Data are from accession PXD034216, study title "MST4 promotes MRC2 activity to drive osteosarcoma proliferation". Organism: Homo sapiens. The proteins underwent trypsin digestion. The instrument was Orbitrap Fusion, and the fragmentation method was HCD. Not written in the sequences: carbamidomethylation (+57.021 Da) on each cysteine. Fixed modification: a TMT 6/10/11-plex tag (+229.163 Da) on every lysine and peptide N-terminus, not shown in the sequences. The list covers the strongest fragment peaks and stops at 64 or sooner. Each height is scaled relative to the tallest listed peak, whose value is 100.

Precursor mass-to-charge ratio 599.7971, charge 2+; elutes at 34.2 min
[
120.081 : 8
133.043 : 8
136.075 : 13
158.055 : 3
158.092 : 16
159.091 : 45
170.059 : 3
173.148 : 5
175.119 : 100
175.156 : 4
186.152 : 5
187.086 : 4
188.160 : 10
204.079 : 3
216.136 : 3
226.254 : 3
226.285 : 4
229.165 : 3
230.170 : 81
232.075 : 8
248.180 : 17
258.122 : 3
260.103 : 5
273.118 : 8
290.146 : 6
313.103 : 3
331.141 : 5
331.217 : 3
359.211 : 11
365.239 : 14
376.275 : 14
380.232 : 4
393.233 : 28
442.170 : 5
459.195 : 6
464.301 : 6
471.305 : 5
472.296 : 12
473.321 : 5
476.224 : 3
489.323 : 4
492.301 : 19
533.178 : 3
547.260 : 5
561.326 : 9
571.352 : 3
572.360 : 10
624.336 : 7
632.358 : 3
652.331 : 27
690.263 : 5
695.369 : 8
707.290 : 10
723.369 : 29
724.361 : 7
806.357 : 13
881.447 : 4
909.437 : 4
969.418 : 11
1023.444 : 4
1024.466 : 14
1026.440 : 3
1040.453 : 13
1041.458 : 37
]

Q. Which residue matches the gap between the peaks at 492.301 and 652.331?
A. The peaks are 160.030 apart, matching cysteine (C) with carbamidomethylation with residue mass 160.031.

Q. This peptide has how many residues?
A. 7 residues long.

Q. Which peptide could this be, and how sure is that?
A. YVCAWDR (firm)

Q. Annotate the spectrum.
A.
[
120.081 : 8 unknown
133.043 : 8 imm. C(cam)
136.075 : 13 imm. Y
158.055 : 3 unknown
158.092 : 16 y1-NH3
159.091 : 45 imm. W
170.059 : 3 unknown
173.148 : 5 unknown
175.119 : 100 y1
175.156 : 4 unknown
186.152 : 5 unknown
187.086 : 4 unknown
188.160 : 10 unknown
204.079 : 3 int(CA-CO)
216.136 : 3 unknown
226.254 : 3 unknown
226.285 : 4 unknown
229.165 : 3 unknown
230.170 : 81 cleaved tag
232.075 : 8 int(CA)
248.180 : 17 unknown
258.122 : 3 int(AW)
260.103 : 5 int(VC)
273.118 : 8 y2-NH3
290.146 : 6 y2
313.103 : 3 unknown
331.141 : 5 int(VCA)
331.217 : 3 unknown
359.211 : 11 unknown
365.239 : 14 a1
376.275 : 14 unknown
380.232 : 4 unknown
393.233 : 28 b1
442.170 : 5 unknown
459.195 : 6 y3-NH3
464.301 : 6 a2
471.305 : 5 unknown
472.296 : 12 unknown
473.321 : 5 unknown
476.224 : 3 y3
489.323 : 4 unknown
492.301 : 19 b2
533.178 : 3 int(CAWD)
547.260 : 5 y4
561.326 : 9 unknown
571.352 : 3 unknown
572.360 : 10 unknown
624.336 : 7 a3
632.358 : 3 unknown
652.331 : 27 b3
690.263 : 5 y5-NH3
695.369 : 8 a4
707.290 : 10 y5
723.369 : 29 b4
724.361 : 7 unknown
806.357 : 13 y6
881.447 : 4 unknown
909.437 : 4 unknown
969.418 : 11 unknown
1023.444 : 4 unknown
1024.466 : 14 b6
1026.440 : 3 unknown
1040.453 : 13 unknown
1041.458 : 37 unknown
]

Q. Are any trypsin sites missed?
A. None were missed.

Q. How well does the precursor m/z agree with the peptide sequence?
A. Error in ppm: -0.6 (calculated m/z 599.7975).

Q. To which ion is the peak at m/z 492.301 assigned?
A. m/z 492.301 is due to b2, that is, the first 2 residues (YV), charge 1+.